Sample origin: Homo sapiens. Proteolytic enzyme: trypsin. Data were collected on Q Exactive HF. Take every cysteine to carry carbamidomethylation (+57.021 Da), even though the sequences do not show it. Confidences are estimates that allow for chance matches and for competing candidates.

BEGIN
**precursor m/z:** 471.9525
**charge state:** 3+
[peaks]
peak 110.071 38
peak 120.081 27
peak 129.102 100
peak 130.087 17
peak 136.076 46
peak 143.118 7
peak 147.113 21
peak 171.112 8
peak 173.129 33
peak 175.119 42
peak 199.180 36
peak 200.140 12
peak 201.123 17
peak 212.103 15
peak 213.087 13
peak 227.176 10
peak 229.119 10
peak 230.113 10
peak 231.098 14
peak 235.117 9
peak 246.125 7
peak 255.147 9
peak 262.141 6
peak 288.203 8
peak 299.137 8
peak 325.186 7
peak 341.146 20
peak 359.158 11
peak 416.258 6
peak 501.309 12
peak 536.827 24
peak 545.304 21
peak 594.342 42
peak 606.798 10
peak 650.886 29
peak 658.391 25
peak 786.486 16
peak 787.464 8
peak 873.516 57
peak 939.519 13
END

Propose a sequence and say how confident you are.
ILDAKSKIEQIR
Probability correct: 0.99

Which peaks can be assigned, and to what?
873.516 y7 | 175.119 y1 | 594.342 y10++ | 199.180 a2 | 650.886 y11++ | 658.391 y5 | 536.827 y9++ | 545.304 y4 | 786.486 y6 | 501.309 y8++ | 227.176 b2 | 288.203 y2 | 416.258 y3

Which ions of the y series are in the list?
y1, y2, y3, y4, y5, y6, y7, y8, y9, y10 and y11.

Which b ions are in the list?
b2.

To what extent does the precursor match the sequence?
Taking 471.9523 as the calculated m/z, the error equals +0.4 ppm.